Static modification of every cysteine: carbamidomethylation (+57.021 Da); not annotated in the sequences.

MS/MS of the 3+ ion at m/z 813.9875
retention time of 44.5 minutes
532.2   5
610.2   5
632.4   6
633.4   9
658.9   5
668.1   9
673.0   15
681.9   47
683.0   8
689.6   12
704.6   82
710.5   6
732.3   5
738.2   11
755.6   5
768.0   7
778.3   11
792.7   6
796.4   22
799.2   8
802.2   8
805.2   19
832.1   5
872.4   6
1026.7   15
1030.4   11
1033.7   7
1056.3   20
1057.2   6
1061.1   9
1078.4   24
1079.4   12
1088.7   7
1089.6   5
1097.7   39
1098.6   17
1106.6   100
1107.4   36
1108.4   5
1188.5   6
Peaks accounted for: 632.4 (b11++), 673.0 (b12-H2O++), 681.9 (b12++), 768.0 (b14++), 778.3 (y6), 832.1 (b15++), 1026.7 (b18++), 1056.3 (y18++), 1078.4 (y9), 1079.4 (y9 iso1), 1097.7 (b19-H2O++), 1106.6 (b19++), 1188.5 (b10-H2O)
Best candidate: NVDQRDTDM[Oxidation]DGVGDQCDNCPL
Assignment confidence: 90%
Could also be: n/a
Theoretical neutral mass: 2438.9373 Da; Error: +1.4 ppm; Bonds covered: 7 of 20; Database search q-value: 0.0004; Precursor neutral mass: 2438.941 Da; Order not fixed by the main ion series: N1-D3, Q4-G11, G13-D14, C16-N18, P20-L21

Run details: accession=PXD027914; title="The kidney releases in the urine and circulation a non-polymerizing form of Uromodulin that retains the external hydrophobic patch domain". Species: Homo sapiens. Recorded for this sample: method: Orbitrap Fusion Lumos, chymotrypsin digest, CID. Enzyme: chymotrypsin. Note that fragmentation was by CID. Fragment m/z values are accurate only to about 0.5.